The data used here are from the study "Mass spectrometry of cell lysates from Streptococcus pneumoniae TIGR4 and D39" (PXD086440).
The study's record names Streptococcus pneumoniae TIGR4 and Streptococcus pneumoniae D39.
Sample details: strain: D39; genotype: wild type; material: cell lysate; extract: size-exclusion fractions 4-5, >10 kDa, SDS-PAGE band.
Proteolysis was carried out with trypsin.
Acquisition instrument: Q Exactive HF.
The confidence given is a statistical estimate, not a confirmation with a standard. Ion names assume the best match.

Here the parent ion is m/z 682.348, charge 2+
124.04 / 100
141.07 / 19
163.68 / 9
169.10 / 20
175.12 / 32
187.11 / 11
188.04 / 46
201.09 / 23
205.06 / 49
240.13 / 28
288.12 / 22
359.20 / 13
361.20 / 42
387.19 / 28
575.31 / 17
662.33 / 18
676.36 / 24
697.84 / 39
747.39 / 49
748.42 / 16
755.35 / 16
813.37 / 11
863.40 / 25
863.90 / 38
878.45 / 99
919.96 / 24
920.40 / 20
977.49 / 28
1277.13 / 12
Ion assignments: 175.12: y1 | 575.31: y5 | 676.36: y6 | 747.39: y7 | 878.45: y8 | 977.49: y9 | 187.11: b2 | 387.19: b4 | 169.10: b2-H2O | 240.13: b3-H2O
Sequences that fit:
#1 VSAEVMATAESLR (0.99)
Modifications: none | Matched intensity: 38% | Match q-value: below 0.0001 | From protein: Aspartate--tRNA ligase (aspS, Q04I59) | Protein positions: 55-67 | Species: Streptococcus pneumoniae | Residues the ladder does not order: V1-S2, A3-E4, A9-L12